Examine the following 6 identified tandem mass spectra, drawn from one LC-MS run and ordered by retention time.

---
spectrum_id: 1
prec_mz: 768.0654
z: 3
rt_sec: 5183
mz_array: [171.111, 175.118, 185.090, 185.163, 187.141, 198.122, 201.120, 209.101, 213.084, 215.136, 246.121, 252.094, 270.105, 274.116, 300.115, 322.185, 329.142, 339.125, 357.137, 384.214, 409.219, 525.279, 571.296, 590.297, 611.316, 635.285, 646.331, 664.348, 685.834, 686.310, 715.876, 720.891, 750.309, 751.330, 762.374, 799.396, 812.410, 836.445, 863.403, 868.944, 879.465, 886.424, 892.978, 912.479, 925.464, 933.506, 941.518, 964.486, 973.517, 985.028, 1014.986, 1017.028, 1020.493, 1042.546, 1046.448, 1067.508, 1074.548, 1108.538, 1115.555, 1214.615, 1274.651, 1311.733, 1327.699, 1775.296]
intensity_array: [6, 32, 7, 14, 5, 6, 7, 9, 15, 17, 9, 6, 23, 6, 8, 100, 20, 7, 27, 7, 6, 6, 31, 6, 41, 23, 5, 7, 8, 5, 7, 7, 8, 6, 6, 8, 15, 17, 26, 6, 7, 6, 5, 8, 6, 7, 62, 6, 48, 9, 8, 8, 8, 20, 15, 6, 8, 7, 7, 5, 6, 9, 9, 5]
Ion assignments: [(175.118, "y1"), (252.094, "b3-H2O"), (270.105, "b3"), (300.115, "PDS internal"), (329.142, "a4"), (339.125, "b4-H2O"), (357.137, "b4"), (635.285, "y5"), (750.309, "y6"), (762.374, "precursor-NH3^3+"), (799.396, "y7-CH4SO"), (863.403, "y7"), (912.479, "y8-CH4SO"), (941.518, "y16-CH4SO^2+"), (973.517, "y16^2+"), (985.028, "y17-CH4SO^2+"), (1017.028, "y17^2+"), (1042.546, "y18-CH4SO^2+"), (1074.548, "y18^2+"), (1274.651, "y11-CH4SO")]
Call: GPDSPLLQRPQHLIDQGQM(ox)R (0.90)
Modifications: oxidation on M19
Bond coverage: 7 of 19

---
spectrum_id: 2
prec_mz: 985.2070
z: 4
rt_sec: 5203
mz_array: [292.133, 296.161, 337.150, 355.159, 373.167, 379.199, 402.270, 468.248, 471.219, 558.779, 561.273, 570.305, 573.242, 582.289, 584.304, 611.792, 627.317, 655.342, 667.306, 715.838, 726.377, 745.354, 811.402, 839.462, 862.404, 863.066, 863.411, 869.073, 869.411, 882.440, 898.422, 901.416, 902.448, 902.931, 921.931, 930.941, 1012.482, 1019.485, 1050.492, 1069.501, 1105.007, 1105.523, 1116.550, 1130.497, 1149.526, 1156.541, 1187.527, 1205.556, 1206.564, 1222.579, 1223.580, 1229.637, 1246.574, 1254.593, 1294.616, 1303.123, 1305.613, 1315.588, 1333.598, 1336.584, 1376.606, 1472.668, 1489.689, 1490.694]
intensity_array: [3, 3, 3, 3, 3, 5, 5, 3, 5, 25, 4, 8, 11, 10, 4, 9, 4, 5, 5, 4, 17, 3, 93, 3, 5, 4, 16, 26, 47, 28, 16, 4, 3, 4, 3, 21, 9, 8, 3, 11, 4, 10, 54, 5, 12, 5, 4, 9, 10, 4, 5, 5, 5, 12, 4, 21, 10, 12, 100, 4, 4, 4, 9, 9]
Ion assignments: [(296.161, "PPT internal"), (355.159, "b4-H2O"), (373.167, "b4"), (468.248, "PPTTA internal"), (558.779, "y12^2+"), (570.305, "y6"), (582.289, "PPTTAN internal"), (627.317, "y7"), (667.306, "b13^2+"), (715.838, "b14^2+"), (811.402, "y9"), (869.073, "y26^3+"), (869.411, "y26^3+ 13C"), (882.440, "y10"), (898.422, "b9"), (902.448, "y18^2+"), (921.931, "y19-H2O^2+"), (930.941, "y19^2+"), (1012.482, "y20^2+"), (1019.485, "y11"), (1069.501, "y21^2+"), (1105.007, "y22^2+"), (1116.550, "y12"), (1130.497, "b11-H2O"), (1187.527, "b12-H2O"), (1205.556, "b12"), (1206.564, "b12 13C"), (1229.637, "y13"), (1254.593, "y25^2+"), (1294.616, "y26-NH3^2+"), (1303.123, "y26^2+"), (1315.588, "b13-H2O"), (1333.598, "b13")]
Call: SPSTSSTIHSYGQPPTTANYGSQTEELPHAPSGPPGSGR (0.90)
Modifications: none
Bond coverage: 17 of 38

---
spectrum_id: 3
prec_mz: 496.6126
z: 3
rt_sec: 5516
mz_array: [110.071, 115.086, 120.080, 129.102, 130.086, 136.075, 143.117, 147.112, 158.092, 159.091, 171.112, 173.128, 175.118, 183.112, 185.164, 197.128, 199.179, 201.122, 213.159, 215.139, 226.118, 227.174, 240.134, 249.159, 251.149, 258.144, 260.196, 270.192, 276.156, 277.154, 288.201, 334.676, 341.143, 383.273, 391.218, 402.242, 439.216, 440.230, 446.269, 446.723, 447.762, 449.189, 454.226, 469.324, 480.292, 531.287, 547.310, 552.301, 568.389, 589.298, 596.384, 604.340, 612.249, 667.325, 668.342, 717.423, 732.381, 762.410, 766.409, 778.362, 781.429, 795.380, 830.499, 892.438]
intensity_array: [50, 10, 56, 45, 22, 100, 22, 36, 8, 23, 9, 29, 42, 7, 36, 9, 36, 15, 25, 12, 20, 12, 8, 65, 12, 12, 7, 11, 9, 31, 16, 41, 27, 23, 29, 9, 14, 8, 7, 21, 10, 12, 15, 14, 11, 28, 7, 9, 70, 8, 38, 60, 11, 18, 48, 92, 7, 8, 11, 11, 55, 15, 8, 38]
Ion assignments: [(129.102, "y1-H2O"), (130.086, "y1-NH3"), (136.075, "Y immonium"), (147.112, "y1"), (249.159, "b4^2+"), (258.144, "y2-H2O"), (270.192, "b2"), (276.156, "y2"), (341.143, "PQD internal"), (383.273, "b3"), (402.242, "b7-H2O^2+"), (439.216, "y3"), (446.723, "y7^2+"), (454.226, "PQDL internal"), (480.292, "b4-NH3"), (552.301, "y4"), (568.389, "a5"), (596.384, "b5"), (667.325, "y5"), (778.362, "y6-NH3"), (795.380, "y6"), (892.438, "y7")]
Call: RILNVPQDLYEK (0.99)
Modifications: none
Bond coverage: 10 of 11

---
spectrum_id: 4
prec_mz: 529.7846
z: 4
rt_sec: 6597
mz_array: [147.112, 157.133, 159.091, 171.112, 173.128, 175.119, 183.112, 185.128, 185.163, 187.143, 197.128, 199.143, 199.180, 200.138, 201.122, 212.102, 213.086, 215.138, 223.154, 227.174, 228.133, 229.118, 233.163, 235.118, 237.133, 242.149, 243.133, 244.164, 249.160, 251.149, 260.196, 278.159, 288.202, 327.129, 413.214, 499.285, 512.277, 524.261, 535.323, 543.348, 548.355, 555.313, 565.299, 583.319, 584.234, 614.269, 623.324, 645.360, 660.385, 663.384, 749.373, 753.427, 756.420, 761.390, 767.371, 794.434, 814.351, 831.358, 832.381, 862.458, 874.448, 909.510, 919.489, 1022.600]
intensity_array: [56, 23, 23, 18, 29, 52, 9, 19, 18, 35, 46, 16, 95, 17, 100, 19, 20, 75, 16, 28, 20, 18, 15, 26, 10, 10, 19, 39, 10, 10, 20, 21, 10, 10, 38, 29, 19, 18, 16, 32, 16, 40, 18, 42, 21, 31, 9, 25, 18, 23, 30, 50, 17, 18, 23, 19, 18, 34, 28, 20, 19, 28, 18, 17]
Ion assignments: [(147.112, "y1"), (215.138, "a2"), (242.149, "GLA internal"), (243.133, "b2"), (413.214, "y3"), (512.277, "y4"), (565.299, "y5-H2O"), (583.319, "y5"), (753.427, "y7"), (909.510, "y9"), (1022.600, "y10")]
Call: ELMQEQVHVLGVGLAVHEK (0.90)
Modifications: none
Bond coverage: 8 of 18

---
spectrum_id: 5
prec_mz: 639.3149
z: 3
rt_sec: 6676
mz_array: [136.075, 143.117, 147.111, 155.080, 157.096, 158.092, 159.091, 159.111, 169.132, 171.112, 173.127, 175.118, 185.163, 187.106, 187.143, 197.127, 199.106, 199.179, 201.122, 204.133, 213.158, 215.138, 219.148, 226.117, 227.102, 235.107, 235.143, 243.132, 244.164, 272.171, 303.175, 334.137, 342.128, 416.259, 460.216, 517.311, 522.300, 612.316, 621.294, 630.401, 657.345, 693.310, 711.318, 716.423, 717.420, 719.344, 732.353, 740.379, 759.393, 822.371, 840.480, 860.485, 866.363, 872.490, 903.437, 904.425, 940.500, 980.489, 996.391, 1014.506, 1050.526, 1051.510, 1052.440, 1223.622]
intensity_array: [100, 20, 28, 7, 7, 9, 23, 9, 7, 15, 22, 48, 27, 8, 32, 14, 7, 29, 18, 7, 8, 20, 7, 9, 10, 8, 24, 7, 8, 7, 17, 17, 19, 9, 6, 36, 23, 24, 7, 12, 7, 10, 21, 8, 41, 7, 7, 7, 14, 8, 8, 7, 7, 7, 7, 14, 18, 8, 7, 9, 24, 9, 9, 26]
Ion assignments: [(158.092, "y1-NH3"), (159.091, "W immonium"), (175.118, "y1"), (303.175, "y3"), (342.128, "PED internal"), (416.259, "y4"), (517.311, "y5"), (693.310, "b7-H2O"), (711.318, "b7"), (717.420, "y7"), (1052.440, "b10")]
Call: WAAHGTSPEDFSLTLGAR (0.90)
Modifications: none
Bond coverage: 7 of 17

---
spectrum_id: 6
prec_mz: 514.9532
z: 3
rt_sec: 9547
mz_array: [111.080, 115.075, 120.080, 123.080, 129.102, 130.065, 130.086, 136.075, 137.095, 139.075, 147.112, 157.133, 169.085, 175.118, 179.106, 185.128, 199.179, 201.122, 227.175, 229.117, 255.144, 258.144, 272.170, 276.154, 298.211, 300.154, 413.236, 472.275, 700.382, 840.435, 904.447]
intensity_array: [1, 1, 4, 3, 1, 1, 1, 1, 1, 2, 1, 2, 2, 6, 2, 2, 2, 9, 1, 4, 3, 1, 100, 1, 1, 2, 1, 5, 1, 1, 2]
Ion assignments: [(129.102, "y1-H2O"), (130.086, "y1-NH3"), (147.112, "y1"), (201.122, "a2"), (229.117, "b2"), (258.144, "y2-H2O"), (276.154, "y2"), (300.154, "b3"), (413.236, "b4"), (472.275, "y4"), (700.382, "y6"), (904.447, "y8")]
Call: DLAILLGM(ox)LDPVEK (0.99)
Modifications: oxidation on M8
Bond coverage: 8 of 13

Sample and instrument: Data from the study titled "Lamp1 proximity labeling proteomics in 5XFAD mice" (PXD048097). The sample is from Mus musculus. Sample details: treatment: proximity labeling with Lamp1 bait. The digesting enzyme was trypsin. Acquired on Q Exactive with HCD.